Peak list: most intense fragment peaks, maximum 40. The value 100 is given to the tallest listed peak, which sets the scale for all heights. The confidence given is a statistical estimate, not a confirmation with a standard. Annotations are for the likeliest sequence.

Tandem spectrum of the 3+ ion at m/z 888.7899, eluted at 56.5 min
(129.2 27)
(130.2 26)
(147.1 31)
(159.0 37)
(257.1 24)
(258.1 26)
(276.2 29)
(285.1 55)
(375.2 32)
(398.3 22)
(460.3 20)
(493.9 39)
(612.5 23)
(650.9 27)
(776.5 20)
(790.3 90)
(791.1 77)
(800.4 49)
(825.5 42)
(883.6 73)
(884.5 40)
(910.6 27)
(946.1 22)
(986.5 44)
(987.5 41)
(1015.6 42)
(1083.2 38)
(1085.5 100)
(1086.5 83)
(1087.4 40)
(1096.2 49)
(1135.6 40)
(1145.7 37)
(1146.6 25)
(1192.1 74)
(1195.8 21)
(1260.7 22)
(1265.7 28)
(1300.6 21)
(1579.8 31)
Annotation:
y1-H2O: 129.2
y1: 147.1
imm. W: 159.0
y2-H2O: 258.1
y2: 276.2
y3: 375.2
b4: 460.3
b8^2+: 493.9
y12^2+: 612.5
y16^2+ or b14^2+: 790.3
b7: 800.4
b15^2+: 825.5
b17^2+: 910.6
b18^2+: 946.1
b8: 986.5
y10: 1015.6
b9: 1085.5
b21^2+: 1096.2
b22^2+: 1145.7
y16: 1579.8
ID: MRGDQVLWVPGSDHAGIATQAVVEK [0.99]
Modifications: none
Elemental formula: C116H186N34O36S
Intensity explained: 50%
Bond coverage: 12 of 24
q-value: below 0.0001
Species: Homo sapiens

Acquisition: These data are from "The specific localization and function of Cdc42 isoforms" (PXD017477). In terms of species, the sample is from Homo sapiens. Conditions of this sample: strain: HEK; material: cell lysate; extract: GFP-Trap immunoprecipitation, on-bead trypsin/LysC digest; time: 2 days after transfection. The proteins underwent trypsin digestion. The peptide ions were fragmented by HCD; the mass spectrometer was Orbitrap Fusion. Fragments were measured at unit resolution, so match them within 0.5 m/z.